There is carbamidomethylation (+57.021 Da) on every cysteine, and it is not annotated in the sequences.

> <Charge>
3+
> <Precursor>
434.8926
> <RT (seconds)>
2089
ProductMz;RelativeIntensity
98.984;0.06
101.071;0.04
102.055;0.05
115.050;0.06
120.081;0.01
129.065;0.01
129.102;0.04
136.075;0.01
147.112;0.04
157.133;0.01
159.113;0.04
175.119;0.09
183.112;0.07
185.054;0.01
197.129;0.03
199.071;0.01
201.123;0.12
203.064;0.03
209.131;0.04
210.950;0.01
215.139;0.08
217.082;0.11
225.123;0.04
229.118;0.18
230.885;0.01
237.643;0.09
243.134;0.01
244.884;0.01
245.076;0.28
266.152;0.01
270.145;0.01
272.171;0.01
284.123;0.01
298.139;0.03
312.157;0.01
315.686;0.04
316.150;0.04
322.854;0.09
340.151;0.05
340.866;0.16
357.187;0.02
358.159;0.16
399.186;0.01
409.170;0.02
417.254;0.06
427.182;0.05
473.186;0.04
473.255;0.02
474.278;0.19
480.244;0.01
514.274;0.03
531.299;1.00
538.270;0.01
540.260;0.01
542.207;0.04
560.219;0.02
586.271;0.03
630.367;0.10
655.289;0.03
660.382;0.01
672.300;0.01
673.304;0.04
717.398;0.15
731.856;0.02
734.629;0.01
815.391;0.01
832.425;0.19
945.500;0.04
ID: IDELDSVGGK[GG]R
ID confidence: very high
Modifications: a diglycine remnant of ubiquitin on K10
Elemental formula: C53H91N17O21
Monoisotopic mass: 1301.6575 Da
Precursor error: -1.2 ppm
Intensity explained: 79%
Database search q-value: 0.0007
Source protein: ATP-dependent zinc metalloprotease YME1L1 (Yme1l1, O88967)
Neutral mass: 1301.656 Da
Cleavage: one end was not made by the enzyme
Peaks accounted for: 102.055: imm E, 115.050: GG internal, 175.119: y1+, 185.054: DS-H2O internal, 201.123: a2+, 203.064: DS internal, 209.131: y2++, 215.139: EL-CO internal, 217.082: DE-CO internal, 225.123: EL-H2O internal, 229.118: b2+, 237.643: y3++, 243.134: EL internal, 245.076: DE internal, 266.152: y4++, 298.139: LDS-H2O internal, 315.686: y5++, 316.150: LDS internal, 340.151: b3-H2O+, 357.187: GGK[GG] internal, 358.159: b3+, 417.254: y2+, 473.186: DELD internal, 473.255: y8++, 474.278: y3+, 514.274: y4-NH3+, 531.299: y4+, 586.271: b5+, 630.367: y5+, 655.289: b6-H2O+, 673.304: b6+, 717.398: y6+, 815.391: y7-NH3+, 832.425: y7+, 945.500: y8+

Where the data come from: The sample was sourced from Mus musculus. The sample: material: macrophages; treatment: lipopolysaccharide; extract: K-ε-GG ubiquitin remnant peptide enrichment. Digestion protease: trypsin. Spectra were recorded on Q Exactive using HCD fragmentation.